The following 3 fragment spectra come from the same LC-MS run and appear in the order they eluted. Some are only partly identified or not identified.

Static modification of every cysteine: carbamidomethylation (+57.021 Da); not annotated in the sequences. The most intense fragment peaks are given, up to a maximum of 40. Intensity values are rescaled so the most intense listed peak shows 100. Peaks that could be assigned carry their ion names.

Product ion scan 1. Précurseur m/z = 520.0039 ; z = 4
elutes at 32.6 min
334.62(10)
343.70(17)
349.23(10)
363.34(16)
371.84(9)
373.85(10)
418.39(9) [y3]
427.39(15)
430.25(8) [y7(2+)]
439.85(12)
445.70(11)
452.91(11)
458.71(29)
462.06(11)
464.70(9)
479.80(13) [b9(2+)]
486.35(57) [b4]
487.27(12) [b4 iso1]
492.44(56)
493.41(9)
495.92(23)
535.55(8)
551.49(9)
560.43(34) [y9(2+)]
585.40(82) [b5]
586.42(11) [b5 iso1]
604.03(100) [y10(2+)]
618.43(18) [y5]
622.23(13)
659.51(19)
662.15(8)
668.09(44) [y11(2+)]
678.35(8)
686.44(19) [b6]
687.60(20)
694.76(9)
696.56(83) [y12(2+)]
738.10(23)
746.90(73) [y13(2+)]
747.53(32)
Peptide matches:
- RD[Methyl]EAVTGQSEMLKAEENR, probability 0.35
- R[Methyl]DEAVTGQSEMLKAEENR, probability 0.25
- RDE[Methyl]AVTGQSEMLKAEENR, probability 0.25
The peaks do not settle the modification site.
Measured neutral mass: 2075.986 Da

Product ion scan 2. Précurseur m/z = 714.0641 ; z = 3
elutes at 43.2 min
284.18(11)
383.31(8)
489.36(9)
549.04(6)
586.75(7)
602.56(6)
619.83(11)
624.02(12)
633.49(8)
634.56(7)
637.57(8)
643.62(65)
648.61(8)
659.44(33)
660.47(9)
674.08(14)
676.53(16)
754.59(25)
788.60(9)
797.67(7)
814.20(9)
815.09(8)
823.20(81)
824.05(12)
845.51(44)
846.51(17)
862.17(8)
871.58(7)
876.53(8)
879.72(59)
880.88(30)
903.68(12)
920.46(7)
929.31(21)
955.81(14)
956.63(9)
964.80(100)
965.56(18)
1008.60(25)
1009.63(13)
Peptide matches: unassigned
Measured neutral mass: 2139.170 Da

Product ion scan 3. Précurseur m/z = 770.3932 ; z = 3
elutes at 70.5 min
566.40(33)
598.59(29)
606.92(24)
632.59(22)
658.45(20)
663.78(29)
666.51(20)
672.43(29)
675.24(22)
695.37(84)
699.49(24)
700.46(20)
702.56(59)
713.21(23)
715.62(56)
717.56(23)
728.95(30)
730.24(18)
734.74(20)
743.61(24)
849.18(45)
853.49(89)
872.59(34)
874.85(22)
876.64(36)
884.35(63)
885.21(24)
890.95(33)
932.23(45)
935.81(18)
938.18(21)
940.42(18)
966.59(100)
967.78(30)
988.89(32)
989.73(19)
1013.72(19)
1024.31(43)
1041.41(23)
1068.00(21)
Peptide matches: no peptide assigned
Measured neutral mass: 2308.158 Da

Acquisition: Proteolysis was carried out with trypsin. Low-resolution MS/MS; allow 0.5 m/z on fragment masses.